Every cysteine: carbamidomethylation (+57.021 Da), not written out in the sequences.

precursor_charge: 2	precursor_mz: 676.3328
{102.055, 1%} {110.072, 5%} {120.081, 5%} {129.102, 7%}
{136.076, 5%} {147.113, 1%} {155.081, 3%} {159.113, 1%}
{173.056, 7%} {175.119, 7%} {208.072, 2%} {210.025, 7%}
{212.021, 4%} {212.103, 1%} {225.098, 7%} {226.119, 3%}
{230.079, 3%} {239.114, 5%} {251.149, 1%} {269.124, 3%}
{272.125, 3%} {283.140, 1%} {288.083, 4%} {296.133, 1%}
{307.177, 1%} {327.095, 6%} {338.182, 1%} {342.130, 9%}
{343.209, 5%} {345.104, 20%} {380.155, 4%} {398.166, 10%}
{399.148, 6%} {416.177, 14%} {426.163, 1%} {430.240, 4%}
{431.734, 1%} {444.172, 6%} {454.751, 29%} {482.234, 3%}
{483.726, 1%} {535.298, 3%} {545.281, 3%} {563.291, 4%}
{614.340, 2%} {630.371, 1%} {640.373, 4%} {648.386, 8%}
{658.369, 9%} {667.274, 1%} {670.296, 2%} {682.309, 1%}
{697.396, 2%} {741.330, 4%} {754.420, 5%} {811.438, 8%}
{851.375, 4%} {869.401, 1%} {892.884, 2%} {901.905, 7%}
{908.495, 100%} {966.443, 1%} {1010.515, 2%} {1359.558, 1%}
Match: DGDGVPGGGPLSPAR [very strong]
Chemical formula: C56H90N18O21
Theoretical neutral mass: 1350.6528 Da
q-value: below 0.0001
From protein: Rho guanine nucleotide exchange factor 1 (ARHGEF1, Q92888)
Organism: Homo sapiens
Precursor neutral mass: 1350.651 Da
Stretches of unproven order: D1-G2, P10-L11, P13-A14
Peak labels: {"155.08": "internal PG", "173.06": "b2", "175.12": "y1", "212.10": "internal PGG", "230.08": "internal GDG", "269.12": "internal PGGG", "272.13": "internal DGV", "288.08": "b3", "327.10": "b4-H2O", "343.21": "y3", "345.10": "b4", "416.18": "a5", "426.16": "b5-H2O", "430.24": "y4", "444.17": "b5", "454.75": "y10++", "640.37": "y6", "697.40": "y7", "754.42": "y8", "811.44": "y9", "908.50": "y10"}

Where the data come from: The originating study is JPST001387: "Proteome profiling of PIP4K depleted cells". Species sampled: Homo sapiens. Experimental condition: strain: U2OS; material: cells. The digest was prepared with trypsin. MS instrument: Q Exactive.